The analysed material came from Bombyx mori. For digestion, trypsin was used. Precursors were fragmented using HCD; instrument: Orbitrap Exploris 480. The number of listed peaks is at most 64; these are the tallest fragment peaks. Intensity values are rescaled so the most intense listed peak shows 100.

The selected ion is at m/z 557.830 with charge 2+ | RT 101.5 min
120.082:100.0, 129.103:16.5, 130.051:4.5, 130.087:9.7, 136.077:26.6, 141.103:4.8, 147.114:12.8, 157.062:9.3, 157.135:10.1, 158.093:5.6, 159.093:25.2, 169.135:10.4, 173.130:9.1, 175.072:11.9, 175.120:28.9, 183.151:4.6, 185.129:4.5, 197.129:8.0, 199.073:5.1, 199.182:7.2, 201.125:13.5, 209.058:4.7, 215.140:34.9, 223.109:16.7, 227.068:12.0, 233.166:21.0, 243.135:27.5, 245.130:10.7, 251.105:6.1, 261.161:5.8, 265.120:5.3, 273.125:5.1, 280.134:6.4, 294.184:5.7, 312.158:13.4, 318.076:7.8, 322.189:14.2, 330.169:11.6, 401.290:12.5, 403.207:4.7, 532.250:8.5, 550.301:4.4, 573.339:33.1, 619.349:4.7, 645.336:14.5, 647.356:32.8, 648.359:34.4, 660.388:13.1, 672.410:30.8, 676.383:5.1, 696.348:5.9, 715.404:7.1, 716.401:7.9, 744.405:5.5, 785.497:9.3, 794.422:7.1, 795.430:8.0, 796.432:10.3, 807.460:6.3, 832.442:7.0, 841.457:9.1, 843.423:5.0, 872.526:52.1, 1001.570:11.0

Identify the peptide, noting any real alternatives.
1) LESLVGDLIR (99%)

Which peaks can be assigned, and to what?
175.120 [y1], 401.290 [y3], 573.339 [y5], 672.410 [y6], 785.497 [y7], 872.526 [y8], 1001.570 [y9], 243.135 [b2], 330.169 [b3], 158.093 [y1-NH3], 312.158 [b3-H2O], 215.140 [a2]

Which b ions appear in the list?
b2 and b3.

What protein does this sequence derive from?
Heat shock protein 70-5 (101742213, I6XKQ0), residues 358 to 367.

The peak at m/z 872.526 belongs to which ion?
That peak, m/z 872.526, is y8: the last 8 residues (SLVGDLIR), charge 1+.

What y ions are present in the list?
y1, y3, y5, y6, y7, y8 and y9.